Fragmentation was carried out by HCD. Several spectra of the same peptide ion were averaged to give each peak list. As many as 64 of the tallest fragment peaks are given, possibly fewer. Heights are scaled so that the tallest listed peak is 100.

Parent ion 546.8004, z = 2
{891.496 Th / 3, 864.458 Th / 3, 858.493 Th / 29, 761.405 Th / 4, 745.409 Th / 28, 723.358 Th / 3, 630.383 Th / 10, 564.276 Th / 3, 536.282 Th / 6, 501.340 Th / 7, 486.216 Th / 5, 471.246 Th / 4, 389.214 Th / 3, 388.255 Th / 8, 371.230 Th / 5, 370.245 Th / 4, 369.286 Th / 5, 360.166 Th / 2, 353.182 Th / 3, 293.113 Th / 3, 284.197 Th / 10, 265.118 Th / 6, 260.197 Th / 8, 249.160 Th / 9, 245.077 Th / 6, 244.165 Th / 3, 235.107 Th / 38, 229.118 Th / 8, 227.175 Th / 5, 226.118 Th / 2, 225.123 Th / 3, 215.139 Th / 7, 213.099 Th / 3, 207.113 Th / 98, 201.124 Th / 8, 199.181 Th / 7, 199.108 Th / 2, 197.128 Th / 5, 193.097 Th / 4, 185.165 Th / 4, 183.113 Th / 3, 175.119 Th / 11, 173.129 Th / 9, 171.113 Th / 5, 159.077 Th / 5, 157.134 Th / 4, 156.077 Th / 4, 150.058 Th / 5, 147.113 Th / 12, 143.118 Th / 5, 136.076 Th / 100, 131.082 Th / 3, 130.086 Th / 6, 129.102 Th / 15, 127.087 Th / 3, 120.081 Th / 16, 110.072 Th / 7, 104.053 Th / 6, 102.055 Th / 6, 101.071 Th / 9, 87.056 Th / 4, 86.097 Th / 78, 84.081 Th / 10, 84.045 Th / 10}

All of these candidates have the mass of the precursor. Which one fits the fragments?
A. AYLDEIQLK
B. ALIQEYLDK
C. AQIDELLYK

Chosen: A (AYLDEIQLK). Matched b and y ions stand at 8 for A, 1 for B and 1 for C.

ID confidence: very high
Peak annotations: Y immonium (136.08), a2 (207.11), L/I immonium (86.10), b2 (235.11), y7 (858.49), y6 (745.41), y1-18 (129.10), y1 (147.11), y5 (630.38), K-17 immonium (84.08), E-18 immonium (84.05), Q immonium (101.07), y2 (260.20), y3 (388.26), LD-28 internal (201.12), LD internal (229.12), y4 (501.34), y1-17 (130.09), DE internal (245.08), E immonium (102.06), y3-17 (371.23), DEIQ internal (486.22), y3-18 (370.25), LDEI internal (471.25)